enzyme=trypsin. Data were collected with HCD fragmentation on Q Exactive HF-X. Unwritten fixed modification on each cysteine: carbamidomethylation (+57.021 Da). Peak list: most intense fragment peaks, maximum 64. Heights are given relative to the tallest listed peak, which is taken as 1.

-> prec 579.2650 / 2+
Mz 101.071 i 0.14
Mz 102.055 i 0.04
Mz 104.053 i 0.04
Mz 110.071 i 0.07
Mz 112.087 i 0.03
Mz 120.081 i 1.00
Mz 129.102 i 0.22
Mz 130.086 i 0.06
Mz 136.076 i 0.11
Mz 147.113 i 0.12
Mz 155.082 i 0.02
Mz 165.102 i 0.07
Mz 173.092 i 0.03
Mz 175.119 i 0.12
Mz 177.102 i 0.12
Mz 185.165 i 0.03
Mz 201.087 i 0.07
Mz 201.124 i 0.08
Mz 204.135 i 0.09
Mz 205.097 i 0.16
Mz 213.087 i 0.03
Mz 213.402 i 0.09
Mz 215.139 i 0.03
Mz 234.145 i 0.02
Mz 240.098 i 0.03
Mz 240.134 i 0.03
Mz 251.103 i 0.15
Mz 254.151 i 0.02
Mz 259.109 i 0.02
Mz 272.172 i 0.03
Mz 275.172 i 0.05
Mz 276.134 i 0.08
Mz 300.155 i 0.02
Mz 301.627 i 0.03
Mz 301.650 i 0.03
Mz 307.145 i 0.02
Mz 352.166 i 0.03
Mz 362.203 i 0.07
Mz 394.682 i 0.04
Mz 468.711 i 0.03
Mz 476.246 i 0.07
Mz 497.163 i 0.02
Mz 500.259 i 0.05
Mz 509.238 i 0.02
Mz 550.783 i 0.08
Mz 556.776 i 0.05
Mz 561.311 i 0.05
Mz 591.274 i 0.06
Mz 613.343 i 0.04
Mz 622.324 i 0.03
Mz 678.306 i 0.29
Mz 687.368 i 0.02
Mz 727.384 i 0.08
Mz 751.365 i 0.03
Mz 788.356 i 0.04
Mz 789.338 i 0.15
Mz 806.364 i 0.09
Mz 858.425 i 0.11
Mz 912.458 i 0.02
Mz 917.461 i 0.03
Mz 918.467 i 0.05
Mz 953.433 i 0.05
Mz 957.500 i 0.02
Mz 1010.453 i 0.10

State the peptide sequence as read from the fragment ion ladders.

The neutral mass calculated from the precursor m/z 579.2650 and charge 2+ is 1156.515 Da.

y series from the C-terminal end, starting value H2O + H+ (19.018):
y1 147.113: +128.095 = K
y2 204.135: +57.022 = G
y3 275.172: +71.037 = A
y4 362.203: +87.031 = S
y5 476.246: +114.043 = N
y6 591.274: +115.028 = D
y7 678.306: +87.032 = S
y8 806.364: +128.058 = Q
y9 953.433: +147.069 = F
y10 1010.453: +57.020 = G
End of the y ladder to MH+: 147.07 = F

b ladder, read from the N-terminal end, beginning with a proton (1.007):
b2 205.097: +204.090 = maybe F + G; order not shown
b3 352.166: +147.069 = F

Match = FGFQSDNSAGK, mass (calc.) = 1156.515 Da.

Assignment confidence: 99%
Marked peaks: 147.11 -> y1 | 204.14 -> y2 | 275.17 -> y3 | 362.20 -> y4 | 476.25 -> y5 | 591.27 -> y6 | 678.31 -> y7 | 806.36 -> y8 | 953.43 -> y9 | 1010.45 -> y10 | 205.10 -> b2 | 352.17 -> b3 | 129.10 -> y1-H2O | 130.09 -> y1-NH3 | 788.36 -> y8-H2O | 789.34 -> y8-NH3 | 394.68 -> y8-H2O++ | 468.71 -> y9-NH3++ | 177.10 -> a2 | 276.13 -> FQ internal | 101.07 -> Q immonium | 120.08 -> F immonium